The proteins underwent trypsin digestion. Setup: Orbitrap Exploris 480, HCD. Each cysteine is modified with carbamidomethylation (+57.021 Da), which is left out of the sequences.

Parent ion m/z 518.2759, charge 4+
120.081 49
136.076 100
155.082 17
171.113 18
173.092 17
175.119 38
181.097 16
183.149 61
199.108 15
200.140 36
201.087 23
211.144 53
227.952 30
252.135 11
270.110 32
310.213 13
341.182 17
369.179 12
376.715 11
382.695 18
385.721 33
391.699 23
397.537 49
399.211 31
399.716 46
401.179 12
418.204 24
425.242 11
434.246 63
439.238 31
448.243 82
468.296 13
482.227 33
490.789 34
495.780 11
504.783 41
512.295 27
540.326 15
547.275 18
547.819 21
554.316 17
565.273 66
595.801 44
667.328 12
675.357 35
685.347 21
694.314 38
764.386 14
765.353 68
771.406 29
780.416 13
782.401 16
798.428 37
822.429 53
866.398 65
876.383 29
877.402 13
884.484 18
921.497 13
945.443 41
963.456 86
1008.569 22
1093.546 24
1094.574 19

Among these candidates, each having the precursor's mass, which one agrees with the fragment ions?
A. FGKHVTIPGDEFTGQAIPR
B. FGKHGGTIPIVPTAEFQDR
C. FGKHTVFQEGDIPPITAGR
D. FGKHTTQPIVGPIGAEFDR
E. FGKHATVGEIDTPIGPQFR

FGKHGGTIPIVPTAEFQDR, candidate B.

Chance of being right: 99%
Annotated peaks:
175.119 y1
418.204 y3
565.273 y4
694.314 y5
765.353 y6
866.398 y7
963.456 y8
482.227 y8^2
685.347 b7
798.428 b8
399.716 b8^2
448.243 b9^2
1008.569 b10
504.783 b10^2
554.316 b11^2
401.179 y3-17
945.443 y8-18
667.328 b7-18
780.416 b8-18
439.238 b9-18^2
495.780 b10-18^2
155.082 internal-TA-18
171.113 internal-PT-28
173.092 internal-TA
181.097 internal-PT-18
183.149 internal-IP-28
199.108 internal-PT
201.087 internal-AE
211.144 internal-IP
310.213 internal-PIV
120.081 imm. F